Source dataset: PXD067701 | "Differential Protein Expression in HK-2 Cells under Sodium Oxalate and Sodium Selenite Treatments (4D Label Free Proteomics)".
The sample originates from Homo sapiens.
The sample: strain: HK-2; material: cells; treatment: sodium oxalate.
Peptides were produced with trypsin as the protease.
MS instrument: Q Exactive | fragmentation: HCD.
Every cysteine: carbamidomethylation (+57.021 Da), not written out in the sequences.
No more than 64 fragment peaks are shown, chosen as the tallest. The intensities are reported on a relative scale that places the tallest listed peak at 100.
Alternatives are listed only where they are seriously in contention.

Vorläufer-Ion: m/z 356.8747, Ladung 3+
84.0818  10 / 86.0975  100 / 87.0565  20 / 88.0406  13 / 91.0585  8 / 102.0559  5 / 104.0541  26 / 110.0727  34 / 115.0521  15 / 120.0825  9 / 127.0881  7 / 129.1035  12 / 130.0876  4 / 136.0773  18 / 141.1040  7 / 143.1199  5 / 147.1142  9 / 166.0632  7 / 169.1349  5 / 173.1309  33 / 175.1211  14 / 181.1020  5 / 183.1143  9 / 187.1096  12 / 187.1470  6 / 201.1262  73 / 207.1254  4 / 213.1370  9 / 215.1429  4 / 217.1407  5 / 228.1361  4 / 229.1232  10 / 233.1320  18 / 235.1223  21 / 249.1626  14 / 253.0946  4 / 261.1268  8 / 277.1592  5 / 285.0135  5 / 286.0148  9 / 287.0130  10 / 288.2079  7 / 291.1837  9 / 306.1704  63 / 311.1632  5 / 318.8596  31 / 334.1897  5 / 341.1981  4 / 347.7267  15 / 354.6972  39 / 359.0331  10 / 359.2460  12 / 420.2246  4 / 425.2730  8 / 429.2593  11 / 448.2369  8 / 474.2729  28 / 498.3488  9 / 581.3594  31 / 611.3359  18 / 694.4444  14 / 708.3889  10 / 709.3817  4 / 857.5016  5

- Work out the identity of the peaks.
  175.12	y1 +R
288.21	y2 +L
213.14	y3^2+ +H
581.36	y5 +GV
291.18	y5^2+
694.44	y6 +L
347.73	y6^2+
429.26	y7^2+ +Y
318.86	y8^3+ +P
115.05	b2 +GG
87.06	a2
86.10	imm L/I
110.07	imm H
136.08	imm Y

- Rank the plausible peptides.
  {"GGPYLGVHLR": 0.99}